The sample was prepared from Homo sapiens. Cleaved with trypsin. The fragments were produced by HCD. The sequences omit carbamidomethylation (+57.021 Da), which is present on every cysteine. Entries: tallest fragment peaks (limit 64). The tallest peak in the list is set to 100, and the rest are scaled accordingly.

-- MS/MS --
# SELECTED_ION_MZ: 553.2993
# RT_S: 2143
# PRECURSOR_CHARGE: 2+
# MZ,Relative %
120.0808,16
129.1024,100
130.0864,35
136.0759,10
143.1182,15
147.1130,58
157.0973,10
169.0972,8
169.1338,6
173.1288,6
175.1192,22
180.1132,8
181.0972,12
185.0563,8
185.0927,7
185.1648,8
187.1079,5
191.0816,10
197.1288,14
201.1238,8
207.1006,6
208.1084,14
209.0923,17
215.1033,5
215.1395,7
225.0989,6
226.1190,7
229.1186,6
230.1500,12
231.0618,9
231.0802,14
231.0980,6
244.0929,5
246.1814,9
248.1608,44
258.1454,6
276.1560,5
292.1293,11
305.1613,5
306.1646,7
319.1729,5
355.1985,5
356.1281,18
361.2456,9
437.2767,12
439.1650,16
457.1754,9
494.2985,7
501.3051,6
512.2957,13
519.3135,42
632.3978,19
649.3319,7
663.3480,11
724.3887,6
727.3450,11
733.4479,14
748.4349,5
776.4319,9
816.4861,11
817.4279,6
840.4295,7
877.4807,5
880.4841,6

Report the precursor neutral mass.
Taking the proton mass 1.00728 off the m/z and then multiplying by 2 gives 1104.584 Da.

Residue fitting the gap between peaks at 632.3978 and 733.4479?
The gap comes to 101.0501. The residue that fits is threonine (T), residue mass 101.0477.

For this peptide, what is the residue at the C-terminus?
Lysine (K).

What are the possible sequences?
QPM(+15.99)TLGTITK (confidence 0.99)

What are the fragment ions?
  129.1024 y1-H2O
  130.0864 y1-NH3
  147.1130 y1
  208.1084 b2-H2O
  209.0923 b2-NH3
  226.1190 b2
  230.1500 y2-H2O
  248.1608 y2
  356.1281 b3-NH3
  361.2456 y3
  457.1754 b4-NH3
  501.3051 y5-H2O
  519.3135 y5
  632.3978 y6
  727.3450 b7-H2O
  733.4479 y7
  816.4861 y8-CH4SO
  840.4295 b8-H2O
  880.4841 y8

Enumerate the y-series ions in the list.
y1, y2, y3, y5, y6, y7 and y8.

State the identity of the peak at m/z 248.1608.
That peak, m/z 248.1608, is y2: the last 2 residues (TK), charge 1+.

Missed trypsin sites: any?
No.

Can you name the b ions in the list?
b2.